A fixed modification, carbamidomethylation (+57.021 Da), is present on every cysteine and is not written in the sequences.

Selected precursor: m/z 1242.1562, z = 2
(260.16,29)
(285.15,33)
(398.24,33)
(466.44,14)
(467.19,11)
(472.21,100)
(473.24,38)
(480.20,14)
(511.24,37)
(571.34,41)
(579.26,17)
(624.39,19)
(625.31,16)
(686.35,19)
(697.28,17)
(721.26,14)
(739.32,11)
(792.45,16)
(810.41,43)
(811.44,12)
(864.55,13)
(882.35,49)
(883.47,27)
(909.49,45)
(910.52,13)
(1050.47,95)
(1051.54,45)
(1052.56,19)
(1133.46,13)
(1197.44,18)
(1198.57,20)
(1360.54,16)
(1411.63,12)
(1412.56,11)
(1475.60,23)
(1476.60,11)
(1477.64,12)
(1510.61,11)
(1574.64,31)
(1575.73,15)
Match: GVQLLLDAVVDYM[+15.9949]PAPVDVPDIK
Chance of being right: 0.99
PTMs: oxidation on M13; Chemical formula: C113H183N25O35S; Precursor error: -2.0 ppm; Share of listed intensity explained: 81%; Protein: Elongation factor G (fusA, D6GR12); Residues: 266-288; Neutral mass: 2482.298 Da; Residues the ladder does not order: G1-Q3, P14-A15, P16-V17, P20-D21, I22-K23
Fragment annotation: 260.16 = y2 | 472.21 = y4 | 571.34 = y5 | 686.35 = y6 | 882.35 = y8 | 1050.47 = y10 | 1197.44 = y11 | 1360.54 = y12 | 1475.60 = y13 | 1574.64 = y14 | 285.15 = b3 | 398.24 = b4 | 511.24 = b5 | 624.39 = b6 | 739.32 = b7 | 810.41 = b8 | 909.49 = b9 | 721.26 = b7-H2O | 792.45 = b8-H2O | 473.24 = y4 isotope | 811.44 = b8 isotope | 883.47 = y8 isotope | 910.52 = b9 isotope | 1051.54 = y10 isotope | 1476.60 = y13 isotope | 1575.73 = y14 isotope

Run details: Material from Filifactor alocis was analysed. The sample: material: cells; medium: fastidious anaerobe agar; time: 3 days; extract: tryptic digest (PreOmics iST). Protein cleavage by trypsin. Recorded with HCD fragmentation (instrument: Orbitrap Fusion). Fragment tolerance: 0.5 m/z.